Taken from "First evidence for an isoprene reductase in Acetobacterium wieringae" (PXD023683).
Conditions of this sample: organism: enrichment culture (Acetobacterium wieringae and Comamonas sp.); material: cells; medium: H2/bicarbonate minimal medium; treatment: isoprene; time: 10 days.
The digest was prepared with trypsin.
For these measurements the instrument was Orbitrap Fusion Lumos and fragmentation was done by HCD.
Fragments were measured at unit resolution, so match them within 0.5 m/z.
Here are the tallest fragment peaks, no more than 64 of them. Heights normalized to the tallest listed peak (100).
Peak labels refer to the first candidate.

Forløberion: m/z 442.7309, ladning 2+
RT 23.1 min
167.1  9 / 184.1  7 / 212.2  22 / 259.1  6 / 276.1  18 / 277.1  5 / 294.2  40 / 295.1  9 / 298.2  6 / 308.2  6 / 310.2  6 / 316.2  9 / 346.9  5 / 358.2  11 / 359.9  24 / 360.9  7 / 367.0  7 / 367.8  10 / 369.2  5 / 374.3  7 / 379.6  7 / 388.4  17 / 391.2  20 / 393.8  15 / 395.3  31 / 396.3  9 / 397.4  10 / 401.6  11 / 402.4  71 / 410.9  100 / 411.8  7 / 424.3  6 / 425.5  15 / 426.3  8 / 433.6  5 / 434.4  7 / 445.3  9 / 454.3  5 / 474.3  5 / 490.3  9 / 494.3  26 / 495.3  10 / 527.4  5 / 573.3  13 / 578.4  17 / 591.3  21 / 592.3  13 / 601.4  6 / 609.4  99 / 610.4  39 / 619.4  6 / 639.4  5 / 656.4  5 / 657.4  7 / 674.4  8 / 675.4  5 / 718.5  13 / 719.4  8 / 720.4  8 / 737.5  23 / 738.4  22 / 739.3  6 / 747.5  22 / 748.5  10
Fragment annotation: 294.2 (y2 +FK) | 395.3 (y3 +T) | 494.3 (y4 +V) | 609.4 (y5 +D) | 737.5 (y6 +K) | 369.2 (y6^2+) | 276.1 (b2 +M(ox)K) | 391.2 (b3 +D) | 490.3 (b4 +V) | 591.3 (b5 +T) | 259.1 (b2-NH3) | 374.3 (b3-NH3) | 573.3 (b5-H2O) | 720.4 (b6-H2O or y6-NH3) | 396.3 (y3 isotope) | 495.3 (y4 isotope) | 610.4 (y5 isotope)
Candidate: M(ox)KDVTFK, firm, 99%
Chemical formula: C39H65N9O12S
Calculated mass: 883.4473 Da
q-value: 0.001